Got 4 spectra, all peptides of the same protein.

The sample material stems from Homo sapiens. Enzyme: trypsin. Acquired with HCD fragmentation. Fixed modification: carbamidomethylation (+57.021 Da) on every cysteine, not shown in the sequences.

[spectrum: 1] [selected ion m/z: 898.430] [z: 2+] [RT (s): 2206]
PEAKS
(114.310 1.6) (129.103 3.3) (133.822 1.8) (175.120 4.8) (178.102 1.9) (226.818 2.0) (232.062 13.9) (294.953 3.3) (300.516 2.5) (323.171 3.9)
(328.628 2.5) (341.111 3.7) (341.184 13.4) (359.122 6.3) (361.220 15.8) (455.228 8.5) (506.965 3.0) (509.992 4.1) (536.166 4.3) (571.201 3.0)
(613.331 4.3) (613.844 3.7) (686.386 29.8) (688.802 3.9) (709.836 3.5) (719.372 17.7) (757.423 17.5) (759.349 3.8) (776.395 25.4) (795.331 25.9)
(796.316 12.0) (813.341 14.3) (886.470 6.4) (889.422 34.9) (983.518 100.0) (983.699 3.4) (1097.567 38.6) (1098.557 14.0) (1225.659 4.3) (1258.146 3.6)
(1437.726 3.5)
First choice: EDNPDKNPEAPLN[Deamidated]VSR
Certainty: very strong
Explained peaks:
ion	m/z
y1	175.12
y3	361.22
y6	686.39
y7	757.42
y8	886.47
y9	983.52
y10	1097.57
y11	1225.66
y11^2	613.33
y13	1437.73
y13^2	719.37
y14^2	776.40
b3	359.12
b5	571.20
b7	813.34
b3-18	341.11
b7-18	795.33
b7-17	796.32
b14-17^2	759.35
precursor-18^2	889.42
int(PDK)	341.18
int(NPDK)	455.23

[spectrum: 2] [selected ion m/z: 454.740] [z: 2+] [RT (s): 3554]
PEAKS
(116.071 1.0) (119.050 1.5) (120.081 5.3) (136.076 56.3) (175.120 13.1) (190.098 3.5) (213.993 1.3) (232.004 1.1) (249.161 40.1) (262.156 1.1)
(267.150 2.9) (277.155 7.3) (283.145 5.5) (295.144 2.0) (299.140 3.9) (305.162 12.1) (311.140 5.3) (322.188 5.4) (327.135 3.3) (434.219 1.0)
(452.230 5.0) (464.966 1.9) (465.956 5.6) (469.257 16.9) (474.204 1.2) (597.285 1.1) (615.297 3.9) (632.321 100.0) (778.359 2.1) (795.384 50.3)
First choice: IYYFFR
Certainty: very strong
Explained peaks:
ion	m/z
y1	175.12
y2	322.19
y3	469.26
y4	632.32
y5	795.38
b2	277.16
y2-17	305.16
y3-17	452.23
y4-17	615.30
y5-17	778.36
a2	249.16
int(FF-28)	267.15
int(YF-28)	283.15
int(FF)	295.14
int(YY-28)	299.14
int(YF)	311.14
int(YY)	327.14
int(YYF)	474.20
imm. F	120.08
imm. Y	136.08

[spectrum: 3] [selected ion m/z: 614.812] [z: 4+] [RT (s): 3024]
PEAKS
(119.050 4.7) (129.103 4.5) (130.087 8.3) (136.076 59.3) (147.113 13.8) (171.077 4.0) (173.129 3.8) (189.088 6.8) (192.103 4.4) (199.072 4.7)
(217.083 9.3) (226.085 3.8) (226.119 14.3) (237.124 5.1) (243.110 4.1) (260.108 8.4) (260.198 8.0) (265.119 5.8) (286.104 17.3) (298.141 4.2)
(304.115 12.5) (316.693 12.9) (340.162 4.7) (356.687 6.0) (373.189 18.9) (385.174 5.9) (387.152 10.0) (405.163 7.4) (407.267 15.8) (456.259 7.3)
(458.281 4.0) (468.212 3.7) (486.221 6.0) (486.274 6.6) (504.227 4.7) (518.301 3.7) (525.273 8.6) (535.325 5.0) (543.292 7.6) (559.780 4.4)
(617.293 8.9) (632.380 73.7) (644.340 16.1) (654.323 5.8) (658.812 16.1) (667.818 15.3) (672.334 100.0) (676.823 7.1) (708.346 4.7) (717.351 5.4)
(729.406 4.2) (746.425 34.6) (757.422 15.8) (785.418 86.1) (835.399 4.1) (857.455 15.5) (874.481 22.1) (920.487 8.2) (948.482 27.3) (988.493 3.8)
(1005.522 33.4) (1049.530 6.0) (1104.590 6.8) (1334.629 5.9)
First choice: IRGESELYTSDTVMQNPQFIK
Certainty: very strong
Explained peaks:
ion	m/z
y1	147.11
y2	260.20
y3	407.27
y4	535.33
y5	632.38
y5^2	316.69
y6	746.43
y7	874.48
y8	1005.52
y9	1104.59
b4	456.26
b5	543.29
b6	672.33
b7	785.42
b8	948.48
b9	1049.53
b9^2	525.27
b12^2	676.82
y1-18	129.10
y1-17	130.09
y4-17	518.30
y7-17	857.46
y8-17	988.49
b6-18	654.32
b10-18^2	559.78
b11-18^2	617.29
b12-18	1334.63
b12-18^2	667.82
b13-18^2	717.35
a6	644.34
a7	757.42
a8	920.49
int(TS-18)	171.08
int(TS)	189.09
int(ES-18)	199.07
int(ES)	217.08
int(PQ)	226.12
int(YT-28)	237.12
int(QN)	243.11
int(MQ)	260.11
int(YT)	265.12
int(TSD-18)	286.10
int(TSD)	304.12
int(QNP)	340.16
int(PQF)	373.19
int(TSDT)	405.16
int(PQFI)	486.27
imm. Y	136.08

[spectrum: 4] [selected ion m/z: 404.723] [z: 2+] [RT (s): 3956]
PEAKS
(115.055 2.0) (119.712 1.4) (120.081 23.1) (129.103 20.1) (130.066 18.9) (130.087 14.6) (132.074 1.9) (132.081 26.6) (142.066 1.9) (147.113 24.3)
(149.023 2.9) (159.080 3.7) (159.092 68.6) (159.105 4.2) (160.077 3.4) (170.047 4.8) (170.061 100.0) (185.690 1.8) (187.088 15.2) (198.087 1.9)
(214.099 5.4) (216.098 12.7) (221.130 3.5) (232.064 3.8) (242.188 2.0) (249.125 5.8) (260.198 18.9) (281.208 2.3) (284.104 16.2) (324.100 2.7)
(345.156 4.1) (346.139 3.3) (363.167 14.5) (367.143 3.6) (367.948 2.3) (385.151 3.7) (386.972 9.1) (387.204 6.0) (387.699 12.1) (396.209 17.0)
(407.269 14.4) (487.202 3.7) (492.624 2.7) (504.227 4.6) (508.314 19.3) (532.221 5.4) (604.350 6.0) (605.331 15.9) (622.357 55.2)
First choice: WNTFLK
Certainty: very strong
Explained peaks:
ion	m/z
y1	147.11
y2	260.20
y3	407.27
y4	508.31
y5	622.36
y1-18	129.10
y1-17	130.09
y2-18	242.19
y5-18	604.35
y5-17	605.33
b2-17	284.10
b3-17	385.15
b4-17	532.22
precursor-17^2	396.21
int(NT-18)	198.09
int(NT)	216.10
int(TF-28)	221.13
int(TF)	249.13
int(NTF-18)	345.16
int(NTF)	363.17
imm. F	120.08
imm. W	159.09

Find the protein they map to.
Semaphorin-7A (SEMA7A, O75326).

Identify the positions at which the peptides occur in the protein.
IRGESELYTSDTVMQNPQFIK (206-226), IYYFFR (240-245), EDNPDKNPEAPLNVSR (246-261), WNTFLK (281-286).

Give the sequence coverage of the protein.
They cover 49 of 666 residues (7%).